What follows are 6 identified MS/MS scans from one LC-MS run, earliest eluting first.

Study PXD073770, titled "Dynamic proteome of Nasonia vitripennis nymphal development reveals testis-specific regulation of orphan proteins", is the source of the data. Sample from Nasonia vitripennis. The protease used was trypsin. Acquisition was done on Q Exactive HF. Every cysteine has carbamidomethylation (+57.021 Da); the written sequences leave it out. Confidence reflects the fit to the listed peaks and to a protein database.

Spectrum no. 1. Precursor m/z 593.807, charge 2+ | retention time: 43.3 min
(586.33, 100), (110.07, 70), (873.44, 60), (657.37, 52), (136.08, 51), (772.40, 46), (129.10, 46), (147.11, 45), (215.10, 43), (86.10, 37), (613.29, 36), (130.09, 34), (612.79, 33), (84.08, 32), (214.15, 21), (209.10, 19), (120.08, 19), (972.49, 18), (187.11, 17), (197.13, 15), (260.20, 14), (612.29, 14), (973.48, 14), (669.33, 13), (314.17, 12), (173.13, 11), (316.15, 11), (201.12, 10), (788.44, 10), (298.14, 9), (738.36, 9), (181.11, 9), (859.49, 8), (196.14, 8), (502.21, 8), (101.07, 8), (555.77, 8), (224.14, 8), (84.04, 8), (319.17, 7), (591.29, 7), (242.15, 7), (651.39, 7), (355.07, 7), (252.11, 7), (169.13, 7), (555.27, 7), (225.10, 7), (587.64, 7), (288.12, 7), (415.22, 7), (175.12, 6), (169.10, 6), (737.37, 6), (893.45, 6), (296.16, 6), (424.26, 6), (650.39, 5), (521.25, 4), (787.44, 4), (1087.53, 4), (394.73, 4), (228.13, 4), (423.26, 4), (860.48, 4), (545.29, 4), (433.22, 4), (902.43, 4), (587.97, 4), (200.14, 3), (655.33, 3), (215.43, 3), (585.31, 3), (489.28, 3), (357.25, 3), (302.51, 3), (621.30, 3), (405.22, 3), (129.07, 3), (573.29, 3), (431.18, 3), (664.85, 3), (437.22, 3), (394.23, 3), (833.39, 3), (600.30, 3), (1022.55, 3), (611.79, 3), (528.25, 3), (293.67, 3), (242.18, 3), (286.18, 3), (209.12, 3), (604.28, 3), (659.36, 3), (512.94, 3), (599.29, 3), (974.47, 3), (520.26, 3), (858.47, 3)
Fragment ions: 175.12 -> y1, 319.17 -> y3, 489.28 -> y5, 586.33 -> y6, 293.67 -> y6++, 657.37 -> y7, 772.40 -> y8, 873.44 -> y9, 437.22 -> y9++, 1087.53 -> y11, 215.10 -> b2, 314.17 -> b3, 415.22 -> b4, 296.16 -> b3-H2O, 187.11 -> a2, 286.18 -> a3, 288.12 -> TDA internal, 298.14 -> DVT-H2O internal, 316.15 -> DVT internal, 431.18 -> DVTD internal, 86.10 -> immonium L/I
Rank 1: VDVTDAPGLSGR [99%]
PTMs: none
Molecular formula: C49H83N15O19

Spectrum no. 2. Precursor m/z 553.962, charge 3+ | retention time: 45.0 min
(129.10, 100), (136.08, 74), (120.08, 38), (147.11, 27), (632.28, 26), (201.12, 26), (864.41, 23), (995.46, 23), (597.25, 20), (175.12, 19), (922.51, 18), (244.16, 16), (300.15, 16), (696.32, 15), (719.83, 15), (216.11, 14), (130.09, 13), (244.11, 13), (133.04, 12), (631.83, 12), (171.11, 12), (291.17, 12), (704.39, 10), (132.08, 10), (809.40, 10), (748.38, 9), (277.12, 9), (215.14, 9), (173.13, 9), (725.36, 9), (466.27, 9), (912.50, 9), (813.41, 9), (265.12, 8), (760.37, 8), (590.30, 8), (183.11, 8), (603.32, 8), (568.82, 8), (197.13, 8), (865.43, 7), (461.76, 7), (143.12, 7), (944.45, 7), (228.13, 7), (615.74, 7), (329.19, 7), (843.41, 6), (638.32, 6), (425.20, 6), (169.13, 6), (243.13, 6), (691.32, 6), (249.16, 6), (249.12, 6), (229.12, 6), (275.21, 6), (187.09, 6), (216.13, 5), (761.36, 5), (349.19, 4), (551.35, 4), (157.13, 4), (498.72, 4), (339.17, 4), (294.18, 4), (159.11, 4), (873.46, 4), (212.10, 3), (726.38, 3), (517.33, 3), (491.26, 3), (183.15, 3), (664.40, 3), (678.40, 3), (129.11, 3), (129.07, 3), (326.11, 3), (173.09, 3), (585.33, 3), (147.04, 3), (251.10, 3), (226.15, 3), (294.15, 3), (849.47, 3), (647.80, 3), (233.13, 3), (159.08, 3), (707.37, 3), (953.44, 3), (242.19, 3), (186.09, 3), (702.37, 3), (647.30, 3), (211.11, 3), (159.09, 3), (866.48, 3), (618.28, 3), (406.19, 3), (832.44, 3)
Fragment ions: 147.11 -> y1, 726.38 -> y6, 813.41 -> y7, 912.50 -> y8, 229.12 -> b2, 585.33 -> b5, 748.38 -> b6, 129.10 -> y1-H2O, 130.09 -> y1-NH3, 466.27 -> y4-H2O, 707.37 -> y12-H2O++, 211.11 -> b2-H2O, 201.12 -> a2, 136.08 -> immonium Y
Rank 1: DLKDLYVSNQISHK [90%]
PTMs: none
Molecular formula: C73H118N20O24

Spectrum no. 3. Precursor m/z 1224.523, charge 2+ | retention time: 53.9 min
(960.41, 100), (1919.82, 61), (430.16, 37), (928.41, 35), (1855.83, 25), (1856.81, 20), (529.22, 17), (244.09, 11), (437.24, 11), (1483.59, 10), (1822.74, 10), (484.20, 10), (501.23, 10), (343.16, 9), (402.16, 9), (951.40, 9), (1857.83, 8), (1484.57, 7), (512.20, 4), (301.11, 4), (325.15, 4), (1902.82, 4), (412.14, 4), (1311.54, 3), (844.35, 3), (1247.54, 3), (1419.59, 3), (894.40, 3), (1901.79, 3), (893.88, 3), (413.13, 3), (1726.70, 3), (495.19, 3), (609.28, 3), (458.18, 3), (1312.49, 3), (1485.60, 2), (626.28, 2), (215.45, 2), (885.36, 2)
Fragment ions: 1311.54 -> y11, 1483.59 -> y13, 1822.74 -> y16, 1919.82 -> y17, 960.41 -> y17++, 301.11 -> b3, 430.16 -> b4, 529.22 -> b5, 626.28 -> b6, 1247.54 -> y11-CH4SO, 1419.59 -> y13-CH4SO, 1855.83 -> y17-CH4SO, 1901.79 -> y17-H2O, 928.41 -> y17-CH4SO++, 951.40 -> y17-H2O++, 412.14 -> b4-H2O, 413.13 -> b4-NH3, 512.20 -> b5-NH3, 402.16 -> a4, 244.09 -> NE internal, 325.15 -> NEV-H2O internal, 343.16 -> NEV internal, 437.24 -> PPLE internal, 609.28 -> PPLEGD internal
Rank 1: ADNEVPPLEGDTEEASRM[+15.9949]EEVD [90%]
PTMs: oxidation on M18
Molecular formula: C98H154N26O45S

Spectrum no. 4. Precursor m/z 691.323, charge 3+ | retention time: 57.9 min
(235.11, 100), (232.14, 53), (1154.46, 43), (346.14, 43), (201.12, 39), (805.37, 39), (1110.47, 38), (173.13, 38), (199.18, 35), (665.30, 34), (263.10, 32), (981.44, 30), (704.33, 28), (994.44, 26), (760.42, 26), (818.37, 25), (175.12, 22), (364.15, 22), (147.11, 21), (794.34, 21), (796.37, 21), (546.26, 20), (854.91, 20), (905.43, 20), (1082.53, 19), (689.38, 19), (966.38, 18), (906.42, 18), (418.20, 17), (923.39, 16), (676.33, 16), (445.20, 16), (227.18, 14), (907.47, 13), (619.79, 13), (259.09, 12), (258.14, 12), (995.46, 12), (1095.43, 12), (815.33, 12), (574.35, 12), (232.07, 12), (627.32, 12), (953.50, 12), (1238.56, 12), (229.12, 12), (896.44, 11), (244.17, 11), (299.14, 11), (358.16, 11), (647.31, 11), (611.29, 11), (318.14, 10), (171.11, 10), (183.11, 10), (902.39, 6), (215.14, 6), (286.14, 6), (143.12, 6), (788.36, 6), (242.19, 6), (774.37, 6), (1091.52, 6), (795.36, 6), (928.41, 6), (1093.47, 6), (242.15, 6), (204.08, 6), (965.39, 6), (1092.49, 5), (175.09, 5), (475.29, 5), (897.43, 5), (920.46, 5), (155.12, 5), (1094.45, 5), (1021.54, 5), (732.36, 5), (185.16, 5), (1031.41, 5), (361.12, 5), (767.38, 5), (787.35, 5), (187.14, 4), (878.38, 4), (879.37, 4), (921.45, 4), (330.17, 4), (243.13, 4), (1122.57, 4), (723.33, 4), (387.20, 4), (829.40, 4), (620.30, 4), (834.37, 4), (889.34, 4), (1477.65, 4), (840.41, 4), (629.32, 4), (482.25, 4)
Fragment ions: 175.12 -> y1, 232.14 -> y2, 418.20 -> y4, 546.26 -> y5, 647.31 -> y6, 704.33 -> y7, 818.37 -> y8, 981.44 -> y9, 1110.47 -> y10, 1238.56 -> y11, 619.79 -> y11++, 676.33 -> y12++, 805.37 -> y14++, 854.91 -> y15++, 905.43 -> y16++, 263.10 -> b2, 364.15 -> b3, 834.37 -> b7, 1091.52 -> b9, 1093.47 -> y10-NH3, 796.37 -> y14-H2O++, 346.14 -> b3-H2O, 445.20 -> b4-H2O, 235.11 -> a2, 173.13 -> TV-CO internal, 183.11 -> TV-H2O internal, 201.12 -> TV internal, 215.14 -> EL-CO internal, 229.12 -> VE internal, 242.19 -> LK internal, 243.13 -> EL internal, 258.14 -> KE internal, 259.09 -> EE internal, 358.16 -> VEE internal
Rank 1: DFTVEELKEYNGTQADGR [99%]
PTMs: none
Molecular formula: C88H134N24O34
Probable second peptide in the scan: IICAEEPFMDR/2 at m/z 690.82, with 227.18 -> b2, 387.20 -> b3, 665.30 -> y5, 923.39 -> y7, 1154.46 -> y9

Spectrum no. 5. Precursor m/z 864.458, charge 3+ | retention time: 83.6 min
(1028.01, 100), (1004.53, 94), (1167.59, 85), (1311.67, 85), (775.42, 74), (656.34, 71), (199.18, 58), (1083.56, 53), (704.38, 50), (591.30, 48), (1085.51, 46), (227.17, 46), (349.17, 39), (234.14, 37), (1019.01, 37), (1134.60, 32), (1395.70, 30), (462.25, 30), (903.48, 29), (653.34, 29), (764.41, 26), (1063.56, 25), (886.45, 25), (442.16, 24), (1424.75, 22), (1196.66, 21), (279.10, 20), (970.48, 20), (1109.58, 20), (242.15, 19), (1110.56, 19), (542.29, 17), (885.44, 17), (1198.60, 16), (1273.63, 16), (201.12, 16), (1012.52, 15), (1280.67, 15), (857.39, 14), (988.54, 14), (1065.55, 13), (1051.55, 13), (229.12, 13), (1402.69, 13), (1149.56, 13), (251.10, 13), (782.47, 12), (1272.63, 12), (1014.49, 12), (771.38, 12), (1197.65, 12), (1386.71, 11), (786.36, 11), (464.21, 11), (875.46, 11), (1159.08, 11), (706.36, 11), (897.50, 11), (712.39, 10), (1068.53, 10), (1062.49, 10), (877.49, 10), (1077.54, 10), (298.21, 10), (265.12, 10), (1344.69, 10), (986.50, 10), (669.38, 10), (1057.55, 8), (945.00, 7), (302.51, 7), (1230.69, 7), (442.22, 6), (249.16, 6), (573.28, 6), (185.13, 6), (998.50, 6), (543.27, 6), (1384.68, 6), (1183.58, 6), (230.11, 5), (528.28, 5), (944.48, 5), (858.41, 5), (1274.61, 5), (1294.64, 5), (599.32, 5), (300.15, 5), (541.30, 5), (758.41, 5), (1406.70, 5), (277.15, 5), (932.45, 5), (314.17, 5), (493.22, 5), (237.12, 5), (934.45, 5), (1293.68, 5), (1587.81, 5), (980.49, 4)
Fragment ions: 234.14 -> y2, 349.17 -> y3, 462.25 -> y4, 591.30 -> y5, 704.38 -> y6, 775.42 -> y7, 903.48 -> y8, 1004.53 -> y9, 1167.59 -> y10, 1280.67 -> y11, 1395.70 -> y12, 227.17 -> b2, 298.21 -> b3, 541.30 -> b5, 669.38 -> b6, 782.47 -> b7, 897.50 -> b8, 1012.52 -> b9, 1083.56 -> b10, 542.29 -> b10++, 1196.66 -> b11, 1311.67 -> b12, 656.34 -> b12++, 1424.75 -> b13, 1587.81 -> b14, 944.48 -> b17++, 1065.55 -> b19++, 573.28 -> y5-H2O, 886.45 -> y8-NH3, 986.50 -> y9-H2O, 1149.56 -> y10-H2O, 1293.68 -> b12-H2O, 1294.64 -> b12-NH3, 199.18 -> a2, 185.13 -> LA internal, 201.12 -> LD-CO internal, 229.12 -> LD internal, 230.11 -> TQ internal, 237.12 -> YT-CO internal, 249.16 -> IY-CO internal, 265.12 -> YT internal, 277.15 -> IY internal, 300.15 -> DAI internal, 314.17 -> LAE internal, 464.21 -> YTQA internal, 493.22 -> DIYT internal
Rank 1: LLAENKLDDAIDIYTQAIEIDSK [99%]
PTMs: none
Molecular formula: C114H187N27O41
Probable second peptide in the scan: KQQDVIYLLENIAGELPNQHLR/3 at m/z 864.47, with 764.41 -> y6, 875.46 -> b7, 988.54 -> b8, 1063.56 -> y9, 1134.60 -> y10

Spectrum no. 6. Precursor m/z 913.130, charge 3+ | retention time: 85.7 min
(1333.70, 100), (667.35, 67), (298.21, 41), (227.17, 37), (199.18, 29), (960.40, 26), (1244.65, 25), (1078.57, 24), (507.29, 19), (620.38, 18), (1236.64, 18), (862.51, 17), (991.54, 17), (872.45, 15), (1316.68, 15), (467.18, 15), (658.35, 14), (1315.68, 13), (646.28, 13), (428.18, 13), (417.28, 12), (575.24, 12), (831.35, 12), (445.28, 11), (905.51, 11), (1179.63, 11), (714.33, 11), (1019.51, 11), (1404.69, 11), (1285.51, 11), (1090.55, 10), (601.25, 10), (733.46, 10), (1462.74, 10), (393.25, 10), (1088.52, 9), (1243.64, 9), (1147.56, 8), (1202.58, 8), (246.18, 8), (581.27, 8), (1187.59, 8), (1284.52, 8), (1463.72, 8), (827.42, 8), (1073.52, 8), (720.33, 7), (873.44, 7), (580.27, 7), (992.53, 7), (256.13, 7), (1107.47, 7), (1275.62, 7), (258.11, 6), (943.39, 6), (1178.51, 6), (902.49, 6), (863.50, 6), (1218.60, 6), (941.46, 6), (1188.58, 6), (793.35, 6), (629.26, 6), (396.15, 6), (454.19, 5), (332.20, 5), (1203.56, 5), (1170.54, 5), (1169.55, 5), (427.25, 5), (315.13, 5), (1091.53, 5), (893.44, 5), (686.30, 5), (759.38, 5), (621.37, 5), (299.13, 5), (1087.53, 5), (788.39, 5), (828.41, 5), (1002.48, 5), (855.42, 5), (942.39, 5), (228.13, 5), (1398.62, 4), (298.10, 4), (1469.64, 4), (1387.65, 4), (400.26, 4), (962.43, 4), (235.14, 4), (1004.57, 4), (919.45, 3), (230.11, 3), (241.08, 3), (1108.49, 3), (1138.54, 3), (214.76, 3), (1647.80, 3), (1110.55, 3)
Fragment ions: 246.18 -> y2, 393.25 -> y3, 507.29 -> y4, 620.38 -> y5, 733.46 -> y6, 862.51 -> y7, 991.54 -> y8, 1078.57 -> y9, 1179.63 -> y10, 1236.64 -> y11, 1333.70 -> y12, 667.35 -> y12++, 1462.74 -> y13, 1647.80 -> y15, 227.17 -> b2, 298.21 -> b3, 445.28 -> b4, 872.45 -> b8, 1019.51 -> b9, 1090.55 -> b10, 1147.56 -> b11, 1275.62 -> b12, 1404.69 -> b13, 1315.68 -> y12-H2O, 1316.68 -> y12-NH3, 658.35 -> y12-H2O++, 1138.54 -> y21-NH3++, 855.42 -> b8-NH3, 1002.48 -> b9-NH3, 1073.52 -> b10-NH3, 1387.65 -> b13-NH3, 199.18 -> a2, 417.28 -> a4, 228.13 -> LN internal, 230.11 -> QE-CO internal, 256.13 -> PGT internal, 258.11 -> QE internal, 299.13 -> PSN internal, 315.13 -> GQE internal, 332.20 -> LAF internal, 428.18 -> PSNE internal, 601.25 -> PGTSEE internal, 646.28 -> PSNEFA internal
Rank 1: ILAFPSNEFAGQEPGTSEEILNFVK [99%]
PTMs: none
Molecular formula: C125H189N29O40